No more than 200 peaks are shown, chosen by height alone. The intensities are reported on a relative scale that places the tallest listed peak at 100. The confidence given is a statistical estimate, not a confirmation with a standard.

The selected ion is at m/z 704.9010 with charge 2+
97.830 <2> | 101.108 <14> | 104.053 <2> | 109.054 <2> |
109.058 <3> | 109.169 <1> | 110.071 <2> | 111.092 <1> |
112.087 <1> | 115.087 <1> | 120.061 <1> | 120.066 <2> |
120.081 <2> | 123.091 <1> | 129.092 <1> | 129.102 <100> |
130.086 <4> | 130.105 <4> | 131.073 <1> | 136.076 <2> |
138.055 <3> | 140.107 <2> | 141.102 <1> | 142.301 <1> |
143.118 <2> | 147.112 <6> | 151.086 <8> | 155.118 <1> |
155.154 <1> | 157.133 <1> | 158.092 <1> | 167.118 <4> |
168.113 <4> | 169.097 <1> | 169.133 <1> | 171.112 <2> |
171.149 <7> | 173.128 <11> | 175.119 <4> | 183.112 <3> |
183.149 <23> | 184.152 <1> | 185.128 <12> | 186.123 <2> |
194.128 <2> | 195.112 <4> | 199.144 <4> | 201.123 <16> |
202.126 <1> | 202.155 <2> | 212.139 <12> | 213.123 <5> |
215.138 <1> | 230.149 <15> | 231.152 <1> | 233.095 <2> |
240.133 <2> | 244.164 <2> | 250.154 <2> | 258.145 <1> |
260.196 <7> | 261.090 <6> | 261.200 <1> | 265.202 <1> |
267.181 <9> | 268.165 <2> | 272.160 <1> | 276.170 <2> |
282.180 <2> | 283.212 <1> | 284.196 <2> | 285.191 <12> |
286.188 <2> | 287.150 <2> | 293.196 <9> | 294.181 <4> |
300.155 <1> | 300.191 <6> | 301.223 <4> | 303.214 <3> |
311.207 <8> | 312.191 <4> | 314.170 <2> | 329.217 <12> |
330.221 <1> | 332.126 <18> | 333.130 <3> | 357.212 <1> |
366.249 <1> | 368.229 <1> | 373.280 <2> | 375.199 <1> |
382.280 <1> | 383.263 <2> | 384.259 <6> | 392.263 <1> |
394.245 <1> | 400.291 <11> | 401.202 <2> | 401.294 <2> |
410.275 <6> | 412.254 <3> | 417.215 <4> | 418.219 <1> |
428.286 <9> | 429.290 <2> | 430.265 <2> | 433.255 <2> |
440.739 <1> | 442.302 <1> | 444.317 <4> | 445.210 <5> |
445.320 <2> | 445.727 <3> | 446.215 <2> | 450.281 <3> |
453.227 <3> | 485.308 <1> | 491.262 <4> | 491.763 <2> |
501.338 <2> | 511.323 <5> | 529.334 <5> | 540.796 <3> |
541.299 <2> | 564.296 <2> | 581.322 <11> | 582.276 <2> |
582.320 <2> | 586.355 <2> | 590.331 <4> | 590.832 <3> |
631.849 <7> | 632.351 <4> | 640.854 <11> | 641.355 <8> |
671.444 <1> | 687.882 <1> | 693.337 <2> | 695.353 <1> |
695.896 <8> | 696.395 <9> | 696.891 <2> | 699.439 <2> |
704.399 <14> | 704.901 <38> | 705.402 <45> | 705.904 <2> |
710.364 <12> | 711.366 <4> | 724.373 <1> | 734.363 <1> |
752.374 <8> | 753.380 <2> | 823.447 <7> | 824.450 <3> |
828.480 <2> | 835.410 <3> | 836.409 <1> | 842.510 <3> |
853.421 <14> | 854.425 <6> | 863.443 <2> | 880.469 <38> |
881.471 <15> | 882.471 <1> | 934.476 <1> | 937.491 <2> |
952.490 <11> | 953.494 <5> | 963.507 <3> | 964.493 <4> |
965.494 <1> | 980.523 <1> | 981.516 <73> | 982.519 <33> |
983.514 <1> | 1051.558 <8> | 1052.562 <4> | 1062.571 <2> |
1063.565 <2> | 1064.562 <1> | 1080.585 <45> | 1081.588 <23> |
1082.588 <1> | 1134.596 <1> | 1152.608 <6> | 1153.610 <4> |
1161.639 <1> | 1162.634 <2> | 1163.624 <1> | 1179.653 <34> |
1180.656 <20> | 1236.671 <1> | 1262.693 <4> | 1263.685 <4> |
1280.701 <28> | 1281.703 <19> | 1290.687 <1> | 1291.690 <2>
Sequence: KTVVTGIEMFRK
Confidence: 99%
Mods: none | Chemical formula: C63H109N17O17S | Calculated mass: 1407.7908 Da | Precursor error: -2.4 ppm | Share of listed intensity explained: 72% | Cleavages seen: 11 of 11 | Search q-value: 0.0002 | Observed mass: 1407.787 Da | Residues the ladder does not order: none
Ion assignments: y1-H2O at 129.102, y8 at 981.516, precursor²⁺+i at 705.402, y9 at 1080.585, precursor²⁺ at 704.901, y7 at 880.469, y10 at 1179.653, y8+i at 982.519, y11 at 1280.701, y9+i at 1081.588, y10+i at 1180.656, y11+i at 1281.703, internal TV at 201.123, b2 at 230.149, y7+i at 881.471, a1 at 101.108, b3 at 329.217, y5 at 710.364, b2-H2O at 212.139, y11²⁺ at 640.854, internal TV-CO at 173.128, y4 at 581.322, a4 at 400.291, b4 at 428.286, precursor-H2O²⁺+i at 696.395, precursor-H2O²⁺ at 695.896, b3-H2O at 311.207, y11²⁺+i at 641.355, y6 at 823.447, internal VV-CO at 171.149, b11²⁺ at 631.849, internal EM at 261.090, y1 at 147.112, internal TVV at 300.191, b4-H2O at 410.275, b2-NH3 at 213.123, b5 at 529.334, b5-H2O at 511.323, internal VV at 199.144, y11-NH3 at 1263.685, b11 at 1262.693, a3 at 301.223, y1-H2O+i at 130.105, y5+i at 711.366, y8²⁺ at 491.262, y10²⁺ at 590.331, y8-NH3 at 964.493, b11²⁺+i at 632.351, y1-NH3 at 130.086, b3-NH3 at 312.191, y2 at 303.214, y3 at 450.281, internal TV-H2O at 183.112, y10²⁺+i at 590.832, y8-H2O at 963.507, y9²⁺ at 540.796, y6+i at 824.450, y9-NH3 at 1063.565, immonium F at 120.081, internal EM-CO at 233.095, y4+i at 582.320, y10-NH3 at 1162.634, precursor-H2O²⁺+2i at 696.891, internal GI-CO at 143.118, y9²⁺+i at 541.299, y5-NH3 at 693.337, internal TGIE at 401.202, internal GI at 171.112, y3-NH3 at 433.255, a5 at 501.338, y7-NH3 at 863.443, b7 at 699.439, y8²⁺+i at 491.763, y4-NH3 at 564.296, immonium M at 104.053, a4+i at 401.294, precursor²⁺+2i at 705.904, y9-H2O at 1062.571, internal VTG-H2O at 240.133, a2 at 202.155, b4+i at 429.290, internal TVV-H2O at 282.180, y2-NH3 at 286.188, b8 at 828.480, b6 at 586.355, internal GIE at 300.155, y8+2i at 983.514, b2+i at 231.152, y8-NH3+i at 965.494, y9-NH3+i at 1064.562, b3+i at 330.221, internal VTG at 258.145, y10-H2O at 1161.639, immonium R-NH3 at 112.087, internal TV+i at 202.126, internal TGI at 272.160, y7²⁺ at 440.739, a7 at 671.444, internal VVTG at 357.212, y7+2i at 882.471, y9+2i at 1082.588

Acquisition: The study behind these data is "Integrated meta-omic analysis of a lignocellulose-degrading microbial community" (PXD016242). Experimental condition: organism: SEM1b microbial consortium (Ruminiclostridium thermocellum, Coprothermobacter proteolyticus, Methanothermobacter thermautotrophicus and others); material: cells from culture; medium: spruce cellulose medium; time: 13 h. Protease used: trypsin. The peptide ions were fragmented by HCD; the mass spectrometer was Q Exactive.